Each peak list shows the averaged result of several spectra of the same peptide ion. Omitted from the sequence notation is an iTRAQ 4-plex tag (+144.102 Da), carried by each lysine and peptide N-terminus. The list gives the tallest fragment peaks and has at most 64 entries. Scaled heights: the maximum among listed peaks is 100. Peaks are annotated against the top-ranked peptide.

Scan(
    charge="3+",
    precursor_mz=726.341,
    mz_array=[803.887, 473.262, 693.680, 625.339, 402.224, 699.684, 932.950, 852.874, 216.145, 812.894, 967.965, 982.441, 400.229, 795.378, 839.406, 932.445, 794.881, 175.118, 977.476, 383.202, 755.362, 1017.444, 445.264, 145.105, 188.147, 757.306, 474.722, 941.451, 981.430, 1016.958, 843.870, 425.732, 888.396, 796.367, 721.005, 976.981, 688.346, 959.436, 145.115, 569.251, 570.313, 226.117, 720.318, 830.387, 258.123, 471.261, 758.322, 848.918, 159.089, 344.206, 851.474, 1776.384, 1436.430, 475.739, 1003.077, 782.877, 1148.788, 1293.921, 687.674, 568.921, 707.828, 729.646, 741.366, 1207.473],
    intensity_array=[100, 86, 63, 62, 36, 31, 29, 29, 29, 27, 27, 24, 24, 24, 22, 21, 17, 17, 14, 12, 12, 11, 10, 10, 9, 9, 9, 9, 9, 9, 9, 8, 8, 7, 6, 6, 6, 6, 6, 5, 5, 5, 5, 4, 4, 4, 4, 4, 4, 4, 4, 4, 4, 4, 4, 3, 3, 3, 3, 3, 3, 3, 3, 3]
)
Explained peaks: 145.105 tag ion | 159.089 W immonium | 175.118 y1 | 216.145 b1 | 226.117 PQ internal | 258.123 WA internal | 383.202 y3-NH3 | 400.229 y3 | 402.224 b2 | 425.732 y7-H3PO4²⁺ | 445.264 a3 | 473.262 b3 | 474.722 y7²⁺ | 568.921 y15³⁺ | 569.251 y15³⁺ isotope | 570.313 b4 | 625.339 y5 | 693.680 prec-H3PO4³⁺ | 755.362 y14-H3PO4²⁺ | 803.887 y15-H3PO4²⁺ | 839.406 y16-H3PO4²⁺ | 843.870 y15-H2O²⁺ | 852.874 y15²⁺ | 888.396 y16²⁺ | 932.445 y17-H3PO4²⁺ | 932.950 y17-H3PO4²⁺ isotope | 981.430 y17²⁺
Interpretation: AWAPPASSMADRS[+79.9663]PQPQR, secure
Calculated monoisotopic mass: 2176.0007 Da | Intensity explained: 66% | Protein's organism: Mus musculus

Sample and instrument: The sample material stems from Mus musculus. Acquired with HCD fragmentation.